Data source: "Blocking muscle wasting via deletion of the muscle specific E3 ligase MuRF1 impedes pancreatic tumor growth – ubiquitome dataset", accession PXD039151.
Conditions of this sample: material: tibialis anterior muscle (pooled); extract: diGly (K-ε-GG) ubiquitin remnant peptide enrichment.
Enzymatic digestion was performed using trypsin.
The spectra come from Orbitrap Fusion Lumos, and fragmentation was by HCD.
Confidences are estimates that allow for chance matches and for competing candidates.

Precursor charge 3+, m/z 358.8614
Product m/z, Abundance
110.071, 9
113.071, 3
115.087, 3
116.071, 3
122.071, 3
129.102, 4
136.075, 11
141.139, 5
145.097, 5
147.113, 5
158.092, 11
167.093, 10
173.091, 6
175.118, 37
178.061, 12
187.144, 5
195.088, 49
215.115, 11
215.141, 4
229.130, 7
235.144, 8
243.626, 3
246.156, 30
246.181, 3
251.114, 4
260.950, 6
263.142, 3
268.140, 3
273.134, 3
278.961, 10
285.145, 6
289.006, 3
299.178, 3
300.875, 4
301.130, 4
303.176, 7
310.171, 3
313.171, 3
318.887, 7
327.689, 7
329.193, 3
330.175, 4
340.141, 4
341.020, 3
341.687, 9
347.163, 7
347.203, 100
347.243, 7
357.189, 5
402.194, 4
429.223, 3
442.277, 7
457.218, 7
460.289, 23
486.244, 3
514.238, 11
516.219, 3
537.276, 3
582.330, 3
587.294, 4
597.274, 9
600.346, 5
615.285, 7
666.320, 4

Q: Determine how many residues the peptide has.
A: A total of 10 residues.

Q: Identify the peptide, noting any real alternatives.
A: GHYVGTLTAR (0.99)

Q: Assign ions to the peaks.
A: {"y3": 347.203, "b2": 195.088, "y1": 175.118, "y2": 246.156, "y4": 460.289, "b5": 514.238, "y1-NH3": 158.092, "immonium Y": 136.075, "a2": 167.093, "b6-H2O": 597.274, "immonium H": 110.071, "y2-NH3": 229.130, "b6": 615.285, "y4-H2O": 442.277, "b4": 457.218, "internal TA": 173.091, "y6-H2O": 600.346, "internal TA-CO": 145.097, "internal TL-CO": 187.144, "internal TL": 215.141, "a6": 587.294, "b3-H2O": 340.141, "y3-NH3": 330.175, "internal HY": 301.130, "a5": 486.244, "y3-H2O": 329.193, "a4": 429.223, "internal HY-CO": 273.134}

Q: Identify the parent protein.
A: Nebulin (Neb, A0A571BF58), residues 4741 to 4750.

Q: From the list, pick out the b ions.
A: b2, b4, b5 and b6.